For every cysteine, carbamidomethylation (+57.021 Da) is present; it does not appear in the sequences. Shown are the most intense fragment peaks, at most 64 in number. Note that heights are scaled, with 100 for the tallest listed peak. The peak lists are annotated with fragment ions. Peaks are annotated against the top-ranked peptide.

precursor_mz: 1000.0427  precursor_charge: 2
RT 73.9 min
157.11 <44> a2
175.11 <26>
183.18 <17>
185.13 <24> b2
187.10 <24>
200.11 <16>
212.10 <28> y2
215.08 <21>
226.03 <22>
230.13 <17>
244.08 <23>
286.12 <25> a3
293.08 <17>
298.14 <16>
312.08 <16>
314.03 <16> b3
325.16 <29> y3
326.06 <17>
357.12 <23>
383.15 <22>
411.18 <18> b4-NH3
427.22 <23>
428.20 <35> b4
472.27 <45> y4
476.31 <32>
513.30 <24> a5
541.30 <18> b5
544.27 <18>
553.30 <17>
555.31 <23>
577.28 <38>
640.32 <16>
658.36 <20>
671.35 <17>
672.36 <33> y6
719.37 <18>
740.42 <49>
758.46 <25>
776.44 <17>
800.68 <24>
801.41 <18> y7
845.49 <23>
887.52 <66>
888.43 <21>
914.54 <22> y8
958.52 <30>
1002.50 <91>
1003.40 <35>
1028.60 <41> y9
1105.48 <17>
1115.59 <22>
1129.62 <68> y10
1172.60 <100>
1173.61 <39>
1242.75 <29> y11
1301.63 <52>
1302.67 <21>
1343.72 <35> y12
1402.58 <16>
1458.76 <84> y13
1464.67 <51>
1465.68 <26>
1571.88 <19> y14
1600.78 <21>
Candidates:
1) AIENIDTLTNLESLFLGK(+8)	0.99
Mods: a heavy SILAC label on K18
Precursor error: -2.8 ppm
Share of listed intensity explained: 34%
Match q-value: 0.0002
Species: Homo sapiens
Neutral mass: 1998.071 Da
Order not shown by the fragments: A1-I2, S13-L14, G17-K18

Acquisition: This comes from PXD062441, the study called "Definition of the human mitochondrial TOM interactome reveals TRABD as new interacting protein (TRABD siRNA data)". Source organism: Homo sapiens. The sample: strain: HEK293 Flp-In T-REx; material: whole cell lysate; medium: SILAC DMEM high glucose with 10% dialyzed FBS; time: 72 h after siRNA transfection; silac mix: TRABD siRNA versus non-targeting siRNA. Peptides were generated by digestion with trypsin. The peptide ions were fragmented by HCD; the mass spectrometer was Orbitrap Ascend. Fragment masses are of low resolution, good to about 0.5 m/z.